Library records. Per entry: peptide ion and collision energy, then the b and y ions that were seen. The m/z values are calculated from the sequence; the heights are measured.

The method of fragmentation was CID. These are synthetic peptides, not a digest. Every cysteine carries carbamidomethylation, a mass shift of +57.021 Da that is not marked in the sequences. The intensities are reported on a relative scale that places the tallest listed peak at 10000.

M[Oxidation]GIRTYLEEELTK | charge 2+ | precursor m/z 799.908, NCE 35
248.160   2386 "y2", 318.148   454 "b3", 361.245   2615 "y3"
369.684   795 "b6^2", 374.690   114 "y6^2", 426.226   682 "b7^2"
431.232   227 "y7^2", 474.249   1250 "b4", 490.287   5000 "y4"
512.763   682 "y8^2", 555.268   3750 "b9^2", 563.287   341 "y9^2"
575.297   682 "b5", 619.330   6934 "y5", 641.338   568 "y10^2"
676.332   1477 "b11^2", 697.880   682 "y11^2", 726.856   3865 "b12^2"
738.360   2159 "b6", 748.372   1704 "y6", 851.444   3865 "b7"
861.456   909 "y7", 980.487   7500 "b8", 1024.520   1136 "y8"
1109.530   7388 "b9", 1125.567   2046 "y9", 1238.572   10000 "b10"
1281.668   227 "y10", 1351.656   8979 "b11", 1451.774   114 "y12"
1452.704   4204 "b12"

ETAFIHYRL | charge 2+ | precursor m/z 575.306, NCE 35
231.098   200 "b2", 288.203   1100 "y2", 294.666   600 "y4^2"
302.135   700 "b3", 351.208   700 "y5^2", 424.742   1801 "y6^2"
431.708   300 "b7^2", 449.203   1200 "b4", 451.266   5000 "y3"
460.261   5400 "y7^2", 509.759   7402 "b8^2", 510.785   3701 "y8^2"
562.287   700 "b5", 588.325   10000 "y4", 699.346   1500 "b6"
701.409   4800 "y5", 848.478   2400 "y6", 862.409   700 "b7"
919.515   1500 "y7"

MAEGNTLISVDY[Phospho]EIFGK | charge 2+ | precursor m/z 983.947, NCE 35
351.203   400 "y3", 464.287   300 "y4", 503.192   200 "b5"
569.247   300 "y9^2", 593.329   300 "y5", 604.240   200 "b6"
625.789   400 "y10^2", 682.331   600 "y11^2", 717.324   500 "b7"
732.855   400 "y12^2", 789.876   400 "y13^2", 818.387   800 "y14^2"
830.408   900 "b8", 836.359   1300 "y6", 882.908   1500 "y15^2"
917.440   800 "b9", 918.427   700 "y16^2", 951.386   3701 "y7"
1016.508   400 "b10", 1050.454   1000 "y8", 1131.535   600 "b11"
1137.486   10000 "y9", 1250.570   3701 "y10", 1363.655   1200 "y11"
1374.565   300 "b12", 1464.702   500 "y12", 1503.607   300 "b13"
1578.745   100 "y13", 1616.691   300 "b14", 1635.767   500 "y14"
1763.760   100 "b15", 1820.781   100 "b16"

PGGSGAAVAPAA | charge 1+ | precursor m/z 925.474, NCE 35
299.135   200 "b4", 329.182   200 "y4", 356.156   100 "b5"
427.194   600 "b6", 498.231   1000 "b7", 597.299   3999 "b8"
627.346   100 "y8", 668.336   10000 "b9", 765.389   400 "b10"
836.426   1500 "b11"

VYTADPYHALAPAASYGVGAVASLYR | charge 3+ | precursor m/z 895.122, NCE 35
338.182   1400 "y2", 451.266   1700 "y3", 538.298   7202 "y4"
550.251   200 "b5", 578.311   400 "y11^2", 609.336   5000 "y5"
621.828   200 "y12^2", 647.304   100 "b6", 650.322   200 "b12^2"
657.346   200 "y13^2", 685.841   200 "b13^2", 708.404   3101 "y6"
721.359   600 "b14^2", 741.391   2400 "y15^2", 764.875   1200 "b15^2"
776.910   900 "y16^2", 779.441   3101 "y7", 810.367   100 "b7"
836.462   7998 "y8", 846.407   1600 "b16^2", 868.970   400 "y18^2"
874.918   3999 "b17^2", 924.452   4700 "b18^2", 935.531   1600 "y9"
937.500   200 "y19^2", 947.426   100 "b8", 952.963   3701 "b19^2"
988.481   4700 "b20^2", 992.552   4900 "y10", 1018.463   100 "b9"
1038.015   5898 "b21^2", 1067.558   500 "y21^2", 1073.534   10000 "b22^2"
1117.050   3101 "b23^2", 1125.071   200 "y22^2", 1131.547   800 "b10"
1155.616   1000 "y11", 1160.590   200 "y23^2", 1173.592   2300 "b24^2"
1202.584   2900 "b11", 1211.114   200 "y24^2", 1242.648   1100 "y12"
1255.124   2000 "b25^2", 1313.685   200 "y13", 1370.674   300 "b13"
1384.722   200 "y14", 1441.711   300 "b14", 1481.775   100 "y15"
1528.743   200 "b15"

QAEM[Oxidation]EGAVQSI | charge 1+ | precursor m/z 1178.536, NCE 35
446.261   217 "y4", 476.181   217 "b4", 574.320   652 "y6"
605.224   2391 "b5", 662.245   435 "b6", 703.362   1305 "y7"
733.282   2827 "b7", 832.351   10000 "b8", 850.398   1522 "y8"
960.409   9131 "b9", 979.440   1957 "y9", 1047.441   4565 "b10"

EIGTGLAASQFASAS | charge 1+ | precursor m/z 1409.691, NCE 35
458.225   141 "b5", 482.225   282 "y5", 610.283   423 "y6"
697.315   845 "y7", 713.383   563 "b8", 768.352   1409 "y8"
800.415   563 "b9", 839.389   1549 "y9", 928.473   1831 "b10"
952.473   563 "y10", 1009.495   986 "y11", 1075.542   2534 "b11"
1110.543   2817 "y12", 1146.579   4226 "b12", 1167.564   4365 "y13"
1233.611   2817 "b13", 1304.648   10000 "b14"

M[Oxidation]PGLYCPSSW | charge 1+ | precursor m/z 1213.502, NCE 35
415.201   645 "b4", 476.214   6450 "y4", 578.264   2419 "b5"
636.245   10000 "y5", 738.295   9355 "b6", 799.308   1774 "y6"
912.392   968 "y7", 922.380   2097 "b8", 969.413   8550 "y8"
1009.412   6611 "b9", 1066.466   1936 "y9"

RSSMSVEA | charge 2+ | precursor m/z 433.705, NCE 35
219.098   1200 "y2", 318.166   200 "y3", 324.660   600 "b6^2"
389.182   10000 "b7^2", 405.198   300 "y4", 462.213   300 "b4"
549.245   300 "b5", 648.313   3899 "b6", 777.356   1899 "b7"

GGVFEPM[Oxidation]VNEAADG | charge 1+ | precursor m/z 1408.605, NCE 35
576.226   400 "y6", 587.282   1100 "b6", 675.294   100 "y7"
734.318   500 "b7", 822.330   200 "y8", 833.386   2500 "b8"
919.383   10000 "y9", 947.429   700 "b9", 1048.425   1600 "y10"
1076.472   2900 "b10", 1147.509   3701 "b11", 1195.494   1500 "y11"
1218.546   4099 "b12", 1294.562   400 "y12", 1333.573   6699 "b13"
1351.583   400 "y13"

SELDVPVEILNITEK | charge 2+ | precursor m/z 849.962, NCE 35
330.166   200 "b3", 377.203   300 "y3", 445.193   500 "b4"
544.261   2100 "b5", 578.335   200 "y10^2", 604.330   500 "y5"
627.869   200 "y11^2", 717.414   500 "y6", 740.383   100 "b7"
741.924   400 "y13^2", 830.498   300 "y7", 959.541   400 "y8"
982.509   300 "b9", 1058.609   100 "y9", 1095.593   300 "b10"
1155.662   10000 "y10", 1254.730   300 "y11", 1322.720   300 "b12"
1369.757   300 "y12"

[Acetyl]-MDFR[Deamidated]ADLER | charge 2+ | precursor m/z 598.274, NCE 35
175.119   1000 "y1", 266.640   100 "y4^2", 289.085   800 "b2"
304.162   4900 "y2", 332.642   200 "b5^2", 380.701   200 "y6^2"
390.155   200 "b6^2", 417.246   4299 "y3", 436.154   7998 "b3"
446.697   500 "b7^2", 454.235   3701 "y7^2", 511.218   800 "b8^2"
511.749   10000 "y8^2", 532.273   8901 "y4", 603.310   4299 "y5"
664.276   4900 "b5", 760.395   4299 "y6", 779.303   1801 "b6"
892.387   3999 "b7", 907.463   1000 "y7", 1021.430   2500 "b8"
1022.490   1899 "y8"